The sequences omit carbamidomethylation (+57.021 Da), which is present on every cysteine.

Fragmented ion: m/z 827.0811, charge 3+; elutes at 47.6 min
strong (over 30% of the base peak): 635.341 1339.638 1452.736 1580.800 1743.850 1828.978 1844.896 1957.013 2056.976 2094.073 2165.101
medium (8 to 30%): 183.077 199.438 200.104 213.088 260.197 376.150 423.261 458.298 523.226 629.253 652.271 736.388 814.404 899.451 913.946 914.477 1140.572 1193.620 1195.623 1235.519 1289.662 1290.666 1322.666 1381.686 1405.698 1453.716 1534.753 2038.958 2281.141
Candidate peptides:
1) AQDAHEGIRPTYIQYTPDYLK (prob. 99%)
Error: +1.4 ppm
Matched intensity: 68%
Cleavages seen: 12 of 20
Observed mass: 2478.221 Da
What each peak is:
b2-NH3: 183.08
b2: 200.10
int(PD): 213.09
y2: 260.20
int(PDY): 376.15
y3: 423.26
b5: 523.23
y5: 635.34
b6: 652.27
y6: 736.39
y7: 899.45
b16-H2O 2+: 913.95
b12: 1339.64
b13: 1452.74
b14: 1580.80
b15: 1743.85
b16: 1844.90
y16: 1957.01
b18-H2O: 2038.96
b18: 2056.98
y17: 2094.07
y18: 2165.10

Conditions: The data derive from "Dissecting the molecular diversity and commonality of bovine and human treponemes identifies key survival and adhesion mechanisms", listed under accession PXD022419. Cleaved with trypsin. The spectra were recorded on Q Exactive.